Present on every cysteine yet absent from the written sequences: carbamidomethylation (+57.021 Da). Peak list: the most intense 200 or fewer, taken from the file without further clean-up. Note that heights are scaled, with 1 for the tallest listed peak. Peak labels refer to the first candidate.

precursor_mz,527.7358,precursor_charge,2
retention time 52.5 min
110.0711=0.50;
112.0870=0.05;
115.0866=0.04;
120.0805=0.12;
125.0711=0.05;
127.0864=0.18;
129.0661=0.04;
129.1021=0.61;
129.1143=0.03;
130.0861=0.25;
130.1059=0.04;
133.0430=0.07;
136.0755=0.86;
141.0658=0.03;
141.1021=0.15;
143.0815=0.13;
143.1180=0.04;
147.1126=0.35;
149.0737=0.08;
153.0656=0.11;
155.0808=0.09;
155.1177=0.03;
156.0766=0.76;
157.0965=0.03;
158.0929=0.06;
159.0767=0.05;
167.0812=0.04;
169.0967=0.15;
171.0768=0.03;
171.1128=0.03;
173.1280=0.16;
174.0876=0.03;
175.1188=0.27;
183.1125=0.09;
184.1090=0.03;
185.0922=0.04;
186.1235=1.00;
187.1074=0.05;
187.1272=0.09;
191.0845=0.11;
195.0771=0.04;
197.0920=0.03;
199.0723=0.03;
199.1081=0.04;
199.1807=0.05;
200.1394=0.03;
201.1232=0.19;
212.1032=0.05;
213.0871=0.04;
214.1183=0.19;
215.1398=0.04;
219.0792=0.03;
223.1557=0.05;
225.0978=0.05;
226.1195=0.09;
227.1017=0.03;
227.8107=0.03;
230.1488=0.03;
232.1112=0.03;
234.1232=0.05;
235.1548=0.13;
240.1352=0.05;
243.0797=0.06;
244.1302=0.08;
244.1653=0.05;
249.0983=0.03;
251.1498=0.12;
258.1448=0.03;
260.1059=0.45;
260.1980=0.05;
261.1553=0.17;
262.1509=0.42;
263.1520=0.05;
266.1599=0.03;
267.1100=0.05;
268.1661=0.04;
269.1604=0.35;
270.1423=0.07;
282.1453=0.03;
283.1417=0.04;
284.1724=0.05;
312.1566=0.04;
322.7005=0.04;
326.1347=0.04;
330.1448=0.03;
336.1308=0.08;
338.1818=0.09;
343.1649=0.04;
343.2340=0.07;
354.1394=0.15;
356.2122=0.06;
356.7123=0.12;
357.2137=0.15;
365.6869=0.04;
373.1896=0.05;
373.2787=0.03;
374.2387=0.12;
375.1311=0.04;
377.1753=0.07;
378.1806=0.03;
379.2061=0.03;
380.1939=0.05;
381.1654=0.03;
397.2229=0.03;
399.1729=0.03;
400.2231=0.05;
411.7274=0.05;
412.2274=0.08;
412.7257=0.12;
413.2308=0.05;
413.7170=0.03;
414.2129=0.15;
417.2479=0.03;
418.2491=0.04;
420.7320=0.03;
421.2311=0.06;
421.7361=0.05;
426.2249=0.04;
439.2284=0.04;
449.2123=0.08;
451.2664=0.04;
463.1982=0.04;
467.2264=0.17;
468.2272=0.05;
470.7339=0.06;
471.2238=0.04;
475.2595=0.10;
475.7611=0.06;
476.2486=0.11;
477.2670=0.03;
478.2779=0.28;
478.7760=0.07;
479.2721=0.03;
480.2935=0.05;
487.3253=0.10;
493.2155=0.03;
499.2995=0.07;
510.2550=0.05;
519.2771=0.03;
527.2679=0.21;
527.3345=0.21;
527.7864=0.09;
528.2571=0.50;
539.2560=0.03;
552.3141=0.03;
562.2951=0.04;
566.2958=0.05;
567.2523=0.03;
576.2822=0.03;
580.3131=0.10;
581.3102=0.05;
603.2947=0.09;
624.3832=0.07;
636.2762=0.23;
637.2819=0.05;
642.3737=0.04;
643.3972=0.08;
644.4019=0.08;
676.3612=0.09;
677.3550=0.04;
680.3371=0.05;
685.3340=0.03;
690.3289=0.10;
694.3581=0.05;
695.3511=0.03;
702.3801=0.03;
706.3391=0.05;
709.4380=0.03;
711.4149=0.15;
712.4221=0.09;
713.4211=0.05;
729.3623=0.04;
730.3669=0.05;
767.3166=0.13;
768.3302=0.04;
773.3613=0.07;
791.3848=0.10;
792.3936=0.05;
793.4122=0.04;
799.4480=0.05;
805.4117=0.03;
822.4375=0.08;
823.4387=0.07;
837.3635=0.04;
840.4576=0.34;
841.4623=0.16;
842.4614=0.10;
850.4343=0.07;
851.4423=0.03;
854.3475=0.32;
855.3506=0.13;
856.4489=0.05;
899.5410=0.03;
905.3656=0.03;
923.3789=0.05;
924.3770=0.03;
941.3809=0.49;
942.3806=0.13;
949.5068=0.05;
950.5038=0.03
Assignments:
ion	m/z
y8+	941.38
y2+	262.15
y7+	854.35
y1+	175.12
y5+	636.28
b2+	201.12
a2+	173.13
y6+	767.32
y7+ M+1	855.35
y8+ M+1	942.38
y4+	476.25
b2-H2O+	183.11
y3+	377.18
b3-H2O+	270.14
imm(C(cam))	133.04
y1-NH3+	158.09
y5+ M+1	637.28
y8-H2O+	923.38
imm(R-NH3)	112.09
y2+ M+1	263.15
imm(R)	129.11
y3+ M+1	378.18
y8-H2O+ M+1	924.38
Call: ISSMCVDSR (confidence 99%)
Formula: C40H71N13O16S2 | Calculated mass: 1053.4583 Da | Explained intensity: 16% | Cleavages seen: 8 of 8 | Source protein: VPS35 endosomal protein-sorting factor-like (Vps35l, Q8BWQ6) | Taxon: Mus musculus | Order not shown by the fragments: none
Probably mixed in: NVESHLLNK (2+), giving y1+ 147.11, b2+ 214.12, y2+ 261.16, y3+ 374.24, y4+ 487.33, b5+ 567.25, y5+ 624.38, b6+ 680.34, y6+ 711.41, y7+ 840.46

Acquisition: Sample origin: Mus musculus. Digested with trypsin. Precursors were fragmented using HCD; instrument: Orbitrap Exploris 480.